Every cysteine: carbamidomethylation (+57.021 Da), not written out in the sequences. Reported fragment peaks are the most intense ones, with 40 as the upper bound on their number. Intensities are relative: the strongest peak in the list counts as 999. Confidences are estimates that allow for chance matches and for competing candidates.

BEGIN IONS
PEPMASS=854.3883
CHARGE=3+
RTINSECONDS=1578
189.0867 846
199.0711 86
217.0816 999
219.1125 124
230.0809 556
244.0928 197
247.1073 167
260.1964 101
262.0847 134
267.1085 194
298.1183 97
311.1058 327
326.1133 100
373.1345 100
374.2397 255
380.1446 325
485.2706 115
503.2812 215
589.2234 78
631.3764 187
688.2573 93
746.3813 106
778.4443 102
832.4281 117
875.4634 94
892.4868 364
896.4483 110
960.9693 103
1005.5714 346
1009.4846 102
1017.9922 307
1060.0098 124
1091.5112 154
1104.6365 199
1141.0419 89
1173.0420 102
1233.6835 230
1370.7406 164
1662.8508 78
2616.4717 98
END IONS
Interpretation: SEYM[+15.9949]NEEYEHEVINFKENIK (99%)
Precursor mass error: +0.1 ppm; Bonds covered: 16 of 19; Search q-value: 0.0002; Measured neutral mass: 2560.143 Da; Order not shown by the fragments: S1-E2, Y8-E9, I19-K20
Assignments: 189.0867 a2; 199.0711 b2-H2O; 217.0816 b2; 244.0928 internal NE; 260.1964 y2; 262.0847 internal M[+15.9949]N; 267.1085 internal EH; 311.1058 internal YM[+15.9949]; 373.1345 internal NEE; 374.2397 y3; 380.1446 b3; 485.2706 y4-H2O; 503.2812 y4; 631.3764 y5; 778.4443 y6; 875.4634 y7-NH3; 892.4868 y7; 896.4483 y14++; 960.9693 y15++; 1005.5714 y8; 1009.4846 y16-NH3++; 1017.9922 y16++; 1091.5112 y17++; 1104.6365 y9; 1141.0419 y18-CH4SO++; 1173.0420 y18++; 1233.6835 y10; 1370.7406 y11; 1662.8508 y13

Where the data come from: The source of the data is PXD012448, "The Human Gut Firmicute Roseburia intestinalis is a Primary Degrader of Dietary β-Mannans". Source species: Roseburia intestinalis L1-82. Enzymatic digestion was performed using trypsin. Measured on Q Exactive (HCD).